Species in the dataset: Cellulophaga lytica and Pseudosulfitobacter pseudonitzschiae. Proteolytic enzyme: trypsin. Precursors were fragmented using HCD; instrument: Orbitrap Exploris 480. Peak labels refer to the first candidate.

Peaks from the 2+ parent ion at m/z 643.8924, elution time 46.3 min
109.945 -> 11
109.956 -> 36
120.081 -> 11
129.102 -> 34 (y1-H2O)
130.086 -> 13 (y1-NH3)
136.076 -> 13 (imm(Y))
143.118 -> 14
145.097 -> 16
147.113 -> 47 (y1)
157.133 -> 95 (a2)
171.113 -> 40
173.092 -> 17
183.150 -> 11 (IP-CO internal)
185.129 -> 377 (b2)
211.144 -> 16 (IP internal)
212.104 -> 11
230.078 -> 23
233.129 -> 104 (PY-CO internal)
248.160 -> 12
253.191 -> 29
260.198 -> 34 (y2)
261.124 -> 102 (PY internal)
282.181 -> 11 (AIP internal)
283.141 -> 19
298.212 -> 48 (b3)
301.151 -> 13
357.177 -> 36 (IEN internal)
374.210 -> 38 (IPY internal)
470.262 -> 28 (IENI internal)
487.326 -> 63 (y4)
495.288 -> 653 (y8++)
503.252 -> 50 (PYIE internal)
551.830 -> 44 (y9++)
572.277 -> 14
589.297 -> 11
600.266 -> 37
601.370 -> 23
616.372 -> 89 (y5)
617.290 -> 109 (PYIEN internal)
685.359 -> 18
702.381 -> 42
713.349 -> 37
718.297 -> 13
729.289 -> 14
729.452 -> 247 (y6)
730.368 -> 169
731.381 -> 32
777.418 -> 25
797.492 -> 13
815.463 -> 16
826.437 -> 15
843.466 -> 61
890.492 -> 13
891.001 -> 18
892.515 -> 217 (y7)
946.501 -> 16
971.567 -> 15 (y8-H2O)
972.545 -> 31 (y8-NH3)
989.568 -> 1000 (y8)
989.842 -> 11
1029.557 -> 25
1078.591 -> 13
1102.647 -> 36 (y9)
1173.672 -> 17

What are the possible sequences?
LAIPYIENILK
Match confidence: very high

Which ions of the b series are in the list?
b2 and b3.